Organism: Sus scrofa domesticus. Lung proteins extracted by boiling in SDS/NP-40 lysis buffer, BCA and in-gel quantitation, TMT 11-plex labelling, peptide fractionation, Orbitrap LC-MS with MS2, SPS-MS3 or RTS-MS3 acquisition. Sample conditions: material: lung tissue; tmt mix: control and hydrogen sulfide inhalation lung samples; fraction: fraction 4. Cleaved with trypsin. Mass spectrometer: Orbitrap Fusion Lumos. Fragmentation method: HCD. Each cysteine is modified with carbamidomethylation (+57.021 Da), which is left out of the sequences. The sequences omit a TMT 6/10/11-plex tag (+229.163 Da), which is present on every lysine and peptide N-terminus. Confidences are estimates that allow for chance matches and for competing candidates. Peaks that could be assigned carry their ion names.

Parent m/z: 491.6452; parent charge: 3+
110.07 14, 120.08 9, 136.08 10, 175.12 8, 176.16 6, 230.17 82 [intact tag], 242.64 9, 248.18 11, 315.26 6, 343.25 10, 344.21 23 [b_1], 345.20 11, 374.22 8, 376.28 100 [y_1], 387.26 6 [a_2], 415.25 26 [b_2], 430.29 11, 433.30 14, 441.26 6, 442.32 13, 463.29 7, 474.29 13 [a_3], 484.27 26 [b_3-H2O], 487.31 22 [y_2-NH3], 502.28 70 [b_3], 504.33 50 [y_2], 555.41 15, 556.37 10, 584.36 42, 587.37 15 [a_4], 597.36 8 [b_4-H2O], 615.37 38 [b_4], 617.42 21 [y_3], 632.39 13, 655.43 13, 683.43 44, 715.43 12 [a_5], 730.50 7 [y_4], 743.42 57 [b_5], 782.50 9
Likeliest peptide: NASLQLLQK
Confidence: confident
Formula: C60[13C]8H119N15[15N]2O18; Calculated mass: 1471.9128 Da; Explained intensity: 66%; Order not shown by the fragments: none